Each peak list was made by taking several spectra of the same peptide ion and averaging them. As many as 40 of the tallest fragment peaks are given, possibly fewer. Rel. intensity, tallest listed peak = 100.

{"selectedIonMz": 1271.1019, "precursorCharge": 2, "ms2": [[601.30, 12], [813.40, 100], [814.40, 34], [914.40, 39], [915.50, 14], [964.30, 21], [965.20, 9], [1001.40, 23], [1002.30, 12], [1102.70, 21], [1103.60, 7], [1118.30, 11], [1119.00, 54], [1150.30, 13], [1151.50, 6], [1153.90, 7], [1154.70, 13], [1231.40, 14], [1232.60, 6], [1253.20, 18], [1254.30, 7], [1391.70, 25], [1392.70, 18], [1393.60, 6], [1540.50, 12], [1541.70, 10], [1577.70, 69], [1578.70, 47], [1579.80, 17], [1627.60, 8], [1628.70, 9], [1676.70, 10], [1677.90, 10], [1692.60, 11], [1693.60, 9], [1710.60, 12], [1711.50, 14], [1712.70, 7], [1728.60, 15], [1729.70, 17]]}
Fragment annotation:
601.30 y5
813.40 y7 +PD
914.40 y8 +T
1001.40 y9 +S
1102.70 y10 +T
1231.40 y11 +E
1391.70 y12 +C(+57.02)
1577.70 y13 +W
1676.70 y14 +V
1119.00 y19(2+)
1153.90 y20(2+) +A
964.30 b9
1150.30 b10 +W
1540.50 b13 +C(+57.02)ET
1627.60 b14 +S
1728.60 b15 +T
1710.60 b15-18
814.40 y7+i
915.50 y8+i
965.20 b9+i
1002.30 y9+i
1103.60 y10+i
1151.50 b10+i
1232.60 y11+i
1392.70 y12+i
1541.70 b13+i
1578.70 y13+i
1628.70 b14+i
1711.50 b15-18+i
1729.70 b15+i
Peptide matches:
#1 AYAPYADLVWC(+57.02)ETSTPDLELAR - 0.99
Theoretical neutral mass: 2540.1893 Da
From protein: Isocitrate lyase (aceA, P0A9G6)

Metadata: Taxon: Escherichia coli. The technique used to fragment the peptides was CID. Low-resolution MS/MS; allow 0.5 m/z on fragment masses.